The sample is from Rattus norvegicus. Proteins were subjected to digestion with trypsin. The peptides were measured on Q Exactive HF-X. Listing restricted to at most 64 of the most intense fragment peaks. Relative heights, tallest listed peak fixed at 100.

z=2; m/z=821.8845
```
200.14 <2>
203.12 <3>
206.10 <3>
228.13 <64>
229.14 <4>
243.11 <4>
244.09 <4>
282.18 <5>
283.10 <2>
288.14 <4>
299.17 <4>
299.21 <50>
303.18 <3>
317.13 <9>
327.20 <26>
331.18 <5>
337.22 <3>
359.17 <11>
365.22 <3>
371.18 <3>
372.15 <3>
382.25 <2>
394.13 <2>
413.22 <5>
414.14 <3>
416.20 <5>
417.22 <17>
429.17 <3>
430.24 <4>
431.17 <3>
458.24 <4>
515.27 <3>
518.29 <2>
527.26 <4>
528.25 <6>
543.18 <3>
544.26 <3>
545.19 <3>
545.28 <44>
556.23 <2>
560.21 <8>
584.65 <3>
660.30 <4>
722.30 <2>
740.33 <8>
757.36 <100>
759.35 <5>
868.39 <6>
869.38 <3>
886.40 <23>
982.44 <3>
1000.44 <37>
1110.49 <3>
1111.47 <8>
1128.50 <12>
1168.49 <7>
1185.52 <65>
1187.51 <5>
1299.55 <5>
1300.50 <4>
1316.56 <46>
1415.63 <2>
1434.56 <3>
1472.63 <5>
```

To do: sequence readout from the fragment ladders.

Converting the precursor at m/z 821.8845 (2+) to neutral mass gives 1641.754 Da.

The y series goes from the C-terminus, and its starting value is water plus a proton (19.018):
y2 303.18: +284.16 = a gap that may be Q + R (this step gives no order)
y ion 417.22: +114.04 = tentatively N, or G + G
y ion 545.28: +128.06 = Q
y ion 660.30: +115.02 = D
y ion 1000.44: +340.14 = a gap of unknown composition
y ion 1128.50: +128.06 = Q
y ion 1185.52: +57.02 = G
y ion 1316.56: +131.04 = M
y ion 1415.63: +99.07 = V
What is left from the last y ion to MH+: 227.13 = a gap that may be A + R, or L/I + N, or Q + V (this step gives no order)

b-ion series, N-terminus onward, starting at 1.007 (a proton):
b ion 228.13: +227.12 = a gap that may be A + R, or L/I + N, or Q + V (this step gives no order)
b ion 327.20: +99.07 = V
b ion 458.24: +131.04 = M
b ion 515.27: +57.03 = G
b ion 757.36: +242.09 = a gap that may be N + Q (this step gives no order)
b ion 886.40: +129.04 = E

b 757.36 plus y 1000.44 differs from the neutral mass plus two protons by 114.03 = N
b 886.40 plus y 660.30 differs from the neutral mass plus two protons by 97.07 = P

These steps get as far as {227.12}VMGQNEPDQ{114.04}{284.16}, leaving the gaps open.

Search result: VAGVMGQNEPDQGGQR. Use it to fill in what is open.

VAG weighs 227.127, for the gap of 227.12.
GG weighs 114.043, for the gap of 114.04.
QR weighs 284.160, for the gap of 284.16.
Its calculated mass is 1641.753 Da, and the precursor gives 1641.754.

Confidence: firm
Fragment assignments:
- b8+, 757.36
- y11+, 1185.52
- b3+, 228.13
- y12+, 1316.56
- y5+, 545.28
- y9+, 1000.44
- b4+, 327.20
- b9+, 886.40
- y4+, 417.22
- y10+, 1128.50
- y10-NH3+, 1111.47
- b8-NH3+, 740.33
- y11-NH3+, 1168.49
- b9-H2O+, 868.39
- y5-NH3+, 528.25
- y14+, 1472.63
- y12-NH3+, 1299.55
- y6+, 660.30
- internal QN, 243.11
- internal NE, 244.09
- b5+, 458.24
- y10-H2O+, 1110.49
- internal GQNE, 429.17
- internal MGQN, 431.17
- y2+, 303.18
- b6+, 515.27
- b9-NH3+, 869.38
- internal QNE, 372.15
- y9-H2O+, 982.44
- y13+, 1415.63
- a3+, 200.14